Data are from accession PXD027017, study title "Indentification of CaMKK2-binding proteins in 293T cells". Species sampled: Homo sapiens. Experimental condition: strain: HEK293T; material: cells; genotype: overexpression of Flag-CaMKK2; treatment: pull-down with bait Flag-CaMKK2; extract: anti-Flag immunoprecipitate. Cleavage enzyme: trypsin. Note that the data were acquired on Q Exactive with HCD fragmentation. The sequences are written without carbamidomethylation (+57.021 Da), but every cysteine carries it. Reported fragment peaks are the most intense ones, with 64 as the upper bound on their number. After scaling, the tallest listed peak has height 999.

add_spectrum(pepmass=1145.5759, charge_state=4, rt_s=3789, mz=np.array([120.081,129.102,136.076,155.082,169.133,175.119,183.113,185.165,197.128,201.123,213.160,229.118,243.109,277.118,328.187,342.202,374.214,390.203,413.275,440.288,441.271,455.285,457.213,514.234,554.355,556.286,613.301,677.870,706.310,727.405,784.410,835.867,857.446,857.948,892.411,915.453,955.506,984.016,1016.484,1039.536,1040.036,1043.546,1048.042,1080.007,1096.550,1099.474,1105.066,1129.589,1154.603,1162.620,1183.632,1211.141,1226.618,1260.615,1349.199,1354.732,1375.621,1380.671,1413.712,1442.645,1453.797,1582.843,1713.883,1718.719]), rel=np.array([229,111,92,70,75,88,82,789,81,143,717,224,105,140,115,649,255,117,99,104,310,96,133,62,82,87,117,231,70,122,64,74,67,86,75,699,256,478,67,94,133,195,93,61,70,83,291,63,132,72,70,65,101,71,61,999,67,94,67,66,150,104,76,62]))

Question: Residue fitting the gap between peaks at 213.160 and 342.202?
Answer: Gap: 129.042 | Match: glutamate (E) | Residue mass: 129.043

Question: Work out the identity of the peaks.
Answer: 120.081 F immonium; 136.076 Y immonium; 155.082 int(GP); 169.133 int(PV-CO); 175.119 y1; 183.113 int(LS-H2O); 185.165 a2; 197.128 int(PV); 201.123 int(LS); 213.160 b2; 229.118 int(VE); 243.109 int(NQ); 277.118 int(FE); 328.187 int(VEV); 342.202 b3; 374.214 y3; 390.203 int(FEL); 413.275 a4; 440.288 int(PTLK); 441.271 b4; 457.213 int(PVME); 554.355 b5; 677.870 y12²⁺; 706.310 int(PNEDHL); 727.405 y13²⁺; 784.410 b7; 857.446 y15²⁺; 857.948 y15²⁺ 13C; 892.411 b15²⁺; 915.453 y8; 955.506 y17²⁺; 984.016 y18²⁺; 1039.536 y19-NH3²⁺; 1040.036 y19-NH3²⁺ 13C; 1043.546 y9; 1048.042 y19²⁺; 1080.007 b18²⁺; 1096.550 y20-NH3²⁺; 1105.066 y20²⁺; 1154.603 y21²⁺; 1211.141 y22²⁺; 1349.199 y24²⁺; 1354.732 y12; 1453.797 y13; 1582.843 y14; 1713.883 y15

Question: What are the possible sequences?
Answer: LVEVLDDPNEDHLYMVFELVNQGPVMEVPTLKPLSEDQAR
Probability: 0.99

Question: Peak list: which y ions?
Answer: y1, y3, y8, y9, y12, y13, y14, y15, y17, y18, y19, y20, y21, y22 and y24.